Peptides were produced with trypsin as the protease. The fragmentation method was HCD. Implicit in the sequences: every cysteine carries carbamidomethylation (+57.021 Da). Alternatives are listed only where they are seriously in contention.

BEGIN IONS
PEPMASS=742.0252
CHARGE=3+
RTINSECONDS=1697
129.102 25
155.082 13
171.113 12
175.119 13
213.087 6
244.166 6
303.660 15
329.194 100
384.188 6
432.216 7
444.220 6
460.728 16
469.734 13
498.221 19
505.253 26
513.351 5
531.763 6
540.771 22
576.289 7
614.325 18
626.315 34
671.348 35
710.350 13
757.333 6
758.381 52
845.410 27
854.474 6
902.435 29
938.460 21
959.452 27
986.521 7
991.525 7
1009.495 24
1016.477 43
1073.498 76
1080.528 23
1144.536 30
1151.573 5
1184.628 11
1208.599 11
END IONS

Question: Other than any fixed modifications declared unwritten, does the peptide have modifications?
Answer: No modification to report.

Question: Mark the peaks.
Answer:
ion	m/z
y1	175.119
y3	329.194
y4	444.220
y6	614.325
y7	671.348
y8	758.381
y9	845.410
y10	902.435
y11	959.452
y12	1016.477
y13	1073.498
y14	1144.536
b6	626.315
b10	938.460
b10(2+)	469.734
b11	1009.495
b11(2+)	505.253
b12	1080.528
b12(2+)	540.771
b13	1151.573
b13(2+)	576.289
b14	1208.599
b9-18(2+)	432.216
b10-18(2+)	460.728
b12-18(2+)	531.763
PG internal	155.082
LG internal	171.113
PD internal	213.087
PGTGA internal	384.188
PDLGD internal	498.221

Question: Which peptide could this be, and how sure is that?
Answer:
1. KPDLGDPGTGAAAGGGGSSGGLDGPR	99%

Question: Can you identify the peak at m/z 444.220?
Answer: m/z 444.220 is labelled y4, which refers to the last 4 residues (DGPR), charge 1+.

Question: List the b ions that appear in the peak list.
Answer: b6, b10, b11, b12, b13 and b14.